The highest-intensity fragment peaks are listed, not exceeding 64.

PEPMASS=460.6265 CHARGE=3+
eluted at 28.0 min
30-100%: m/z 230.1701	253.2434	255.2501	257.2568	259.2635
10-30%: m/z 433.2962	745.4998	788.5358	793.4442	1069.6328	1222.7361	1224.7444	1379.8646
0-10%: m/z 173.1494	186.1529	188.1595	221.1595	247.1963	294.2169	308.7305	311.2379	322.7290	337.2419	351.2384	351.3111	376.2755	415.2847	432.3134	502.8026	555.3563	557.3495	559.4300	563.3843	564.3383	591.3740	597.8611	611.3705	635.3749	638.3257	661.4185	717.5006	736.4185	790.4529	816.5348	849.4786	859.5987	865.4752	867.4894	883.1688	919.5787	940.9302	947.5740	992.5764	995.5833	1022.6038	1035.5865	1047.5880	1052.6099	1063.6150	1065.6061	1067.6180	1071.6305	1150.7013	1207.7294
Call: [TMT6plex]-K[TMT6plex]GTAMGK[TMT6plex], probability 90%
Protein: Hsp70-Hsp90 organizing protein 2 (KIW84_025240, A0A9D4YIN8); Protein positions: 333-339; Taxon: Pisum sativum; Residues the ladder does not order: none
Annotated peaks:
ion	m/z
whole tag	230.1701
b1²⁺	294.2169
b2²⁺	322.7290
y1	376.2755
y2-H2O	415.2847
y2	433.2962
b6²⁺	502.8026
a1	559.4300
y3	564.3383
y4	635.3749
a3	717.5006
y5	736.4185
b3	745.4998
a4	788.5358
y6	793.4442
b4	816.5348
a5	919.5787
b5	947.5740
parent	1379.8646

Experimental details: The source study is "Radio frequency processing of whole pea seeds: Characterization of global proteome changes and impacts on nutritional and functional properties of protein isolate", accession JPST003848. Sample from Lathyrus oleraceus subsp. oleraceus. Sample details: material: seed protein isolate. Digestion of the proteins employed trypsin. Spectrometer: Q Exactive.